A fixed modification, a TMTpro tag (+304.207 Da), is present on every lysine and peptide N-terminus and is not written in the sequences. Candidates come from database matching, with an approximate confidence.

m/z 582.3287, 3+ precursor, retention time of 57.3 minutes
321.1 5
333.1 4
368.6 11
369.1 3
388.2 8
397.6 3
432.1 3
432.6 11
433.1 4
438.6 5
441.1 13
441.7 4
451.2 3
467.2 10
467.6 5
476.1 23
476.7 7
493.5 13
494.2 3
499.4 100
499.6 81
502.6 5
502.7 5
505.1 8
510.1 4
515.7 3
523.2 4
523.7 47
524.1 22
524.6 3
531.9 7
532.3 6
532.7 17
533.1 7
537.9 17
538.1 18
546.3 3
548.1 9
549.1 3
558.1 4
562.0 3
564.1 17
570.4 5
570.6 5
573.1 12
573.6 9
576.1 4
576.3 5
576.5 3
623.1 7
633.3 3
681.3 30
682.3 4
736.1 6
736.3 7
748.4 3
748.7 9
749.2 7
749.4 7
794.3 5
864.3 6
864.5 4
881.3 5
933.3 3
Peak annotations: 681.3 y3, 794.3 y4, 881.3 y5, 441.1 y5²⁺, 505.1 y6²⁺, 623.1 b3, 736.3 b4, 368.6 b4²⁺, 532.7 b7²⁺, 748.7 b8²⁺, 467.2 b6-H2O²⁺, 523.7 b7-H2O²⁺, 476.1 b2 or b6²⁺, 682.3 y3 13C
Candidate sequences:
1. NGFIQSLKDD: very high
Modified residues: only the fixed ones; Precursor mass error: -0.6 ppm; Bonds covered: 6 of 9; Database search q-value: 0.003; From protein: Immunoglobulin G-binding protein A (spa, P38507); Taxon: Staphylococcus aureus; Precursor neutral mass: 1743.964 Da; Specificity: one end was not made by the enzyme; Order not shown by the fragments: N1-F3

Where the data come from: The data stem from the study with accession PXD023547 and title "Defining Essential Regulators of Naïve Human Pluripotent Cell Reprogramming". The sample was prepared from Homo sapiens. The sample was digested using trypsin. Instrument: Orbitrap Fusion Lumos (fragmentation by CID). Fragment m/z values are accurate only to about 0.5.